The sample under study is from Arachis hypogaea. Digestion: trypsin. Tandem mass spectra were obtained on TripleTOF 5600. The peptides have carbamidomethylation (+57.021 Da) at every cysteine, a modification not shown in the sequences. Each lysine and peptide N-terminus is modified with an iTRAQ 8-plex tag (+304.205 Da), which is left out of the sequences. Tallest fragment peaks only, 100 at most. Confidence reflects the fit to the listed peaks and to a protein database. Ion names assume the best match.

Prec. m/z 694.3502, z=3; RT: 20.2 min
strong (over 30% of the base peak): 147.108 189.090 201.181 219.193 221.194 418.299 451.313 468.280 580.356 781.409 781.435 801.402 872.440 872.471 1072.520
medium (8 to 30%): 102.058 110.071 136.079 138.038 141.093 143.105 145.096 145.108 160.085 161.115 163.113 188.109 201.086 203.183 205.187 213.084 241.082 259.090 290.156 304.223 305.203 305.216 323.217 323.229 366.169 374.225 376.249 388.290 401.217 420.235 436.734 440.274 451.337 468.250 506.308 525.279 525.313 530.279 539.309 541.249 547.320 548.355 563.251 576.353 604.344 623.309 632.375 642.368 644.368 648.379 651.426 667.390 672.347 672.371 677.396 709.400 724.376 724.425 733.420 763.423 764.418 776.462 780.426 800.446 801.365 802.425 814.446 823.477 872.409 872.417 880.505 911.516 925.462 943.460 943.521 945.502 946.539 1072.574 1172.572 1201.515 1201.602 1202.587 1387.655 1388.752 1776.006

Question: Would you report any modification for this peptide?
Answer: Modifications to report: none.

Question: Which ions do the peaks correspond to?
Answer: 136.08 [imm. Y] | 440.27 [a1] | 451.31 [y1] | 468.28 [b1] | 580.36 [y2] | 644.37 [a3] | 667.39 [y3] | 672.37 [b3] | 724.43 [y4] | 763.42 [y5-18] | 764.42 [y5-17] | 781.44 [y5] | 801.40 [b4] | 872.44 [b5] | 880.51 [y6] | 925.46 [b6-18] | 1072.52 [b7]

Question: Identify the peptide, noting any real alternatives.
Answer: YGFEAAEEVGGSEK (confident)